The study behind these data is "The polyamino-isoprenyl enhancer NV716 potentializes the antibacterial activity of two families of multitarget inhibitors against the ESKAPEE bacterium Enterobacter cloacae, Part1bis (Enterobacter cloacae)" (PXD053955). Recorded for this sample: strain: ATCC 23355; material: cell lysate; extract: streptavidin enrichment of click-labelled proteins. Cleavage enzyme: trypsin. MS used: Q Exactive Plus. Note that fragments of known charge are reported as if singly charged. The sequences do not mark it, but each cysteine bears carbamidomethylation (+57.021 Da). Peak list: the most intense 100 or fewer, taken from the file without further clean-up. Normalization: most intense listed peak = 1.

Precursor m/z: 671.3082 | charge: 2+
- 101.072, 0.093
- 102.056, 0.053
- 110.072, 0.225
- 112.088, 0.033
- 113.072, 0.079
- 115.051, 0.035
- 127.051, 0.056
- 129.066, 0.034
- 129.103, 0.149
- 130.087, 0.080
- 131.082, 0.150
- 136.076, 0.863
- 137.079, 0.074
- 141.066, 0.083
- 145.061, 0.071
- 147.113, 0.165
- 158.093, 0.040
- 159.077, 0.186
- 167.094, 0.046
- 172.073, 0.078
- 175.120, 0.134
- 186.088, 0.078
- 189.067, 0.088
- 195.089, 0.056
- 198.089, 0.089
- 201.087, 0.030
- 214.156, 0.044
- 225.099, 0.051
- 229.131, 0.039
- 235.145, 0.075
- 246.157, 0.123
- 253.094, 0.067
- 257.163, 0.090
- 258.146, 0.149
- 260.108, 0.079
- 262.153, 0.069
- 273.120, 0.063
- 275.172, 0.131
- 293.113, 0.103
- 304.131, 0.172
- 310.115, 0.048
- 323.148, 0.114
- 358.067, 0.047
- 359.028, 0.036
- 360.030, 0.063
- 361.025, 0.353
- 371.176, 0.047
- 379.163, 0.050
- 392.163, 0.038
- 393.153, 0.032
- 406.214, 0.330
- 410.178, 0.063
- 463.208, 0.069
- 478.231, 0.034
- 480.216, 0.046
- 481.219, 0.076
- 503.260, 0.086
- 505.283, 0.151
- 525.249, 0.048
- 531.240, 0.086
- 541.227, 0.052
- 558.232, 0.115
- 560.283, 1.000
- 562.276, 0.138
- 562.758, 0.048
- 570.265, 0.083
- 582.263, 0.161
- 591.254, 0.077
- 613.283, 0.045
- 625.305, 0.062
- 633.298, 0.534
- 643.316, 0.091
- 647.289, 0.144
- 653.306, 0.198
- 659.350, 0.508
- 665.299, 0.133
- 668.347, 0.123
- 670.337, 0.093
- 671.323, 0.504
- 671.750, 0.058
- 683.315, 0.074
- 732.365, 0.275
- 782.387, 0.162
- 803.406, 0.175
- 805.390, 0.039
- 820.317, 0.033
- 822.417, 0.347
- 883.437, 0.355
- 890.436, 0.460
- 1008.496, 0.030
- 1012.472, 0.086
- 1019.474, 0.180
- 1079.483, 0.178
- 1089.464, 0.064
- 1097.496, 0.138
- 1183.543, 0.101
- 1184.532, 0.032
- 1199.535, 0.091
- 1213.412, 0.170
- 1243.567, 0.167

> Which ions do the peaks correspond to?
- 101.072: imm. Q
- 102.056: imm. E
- 129.103: y1-H2O
- 130.087: y1-NH3
- 131.082: a2
- 136.076: imm. Y
- 137.079: imm. Y 13C
- 141.066: b2-H2O
- 147.113: y1
- 159.077: b2
- 198.089: b3-H2O
- 257.163: y2-H2O
- 258.146: y2-NH3
- 273.120: internal TGN
- 275.172: y2
- 379.163: internal TNY
- 406.214: y3
- 478.231: internal TNYV
- 505.283: y4
- 668.347: y5
- 782.387: y6
- 820.317: b8-NH3
- 883.437: y7
- 1012.472: y8
- 1183.543: y10

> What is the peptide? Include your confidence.
GTGNETNYVMQK (very strong, 99%)

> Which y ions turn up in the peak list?
y1, y2, y3, y4, y5, y6, y7, y8 and y10.

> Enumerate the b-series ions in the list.
b2.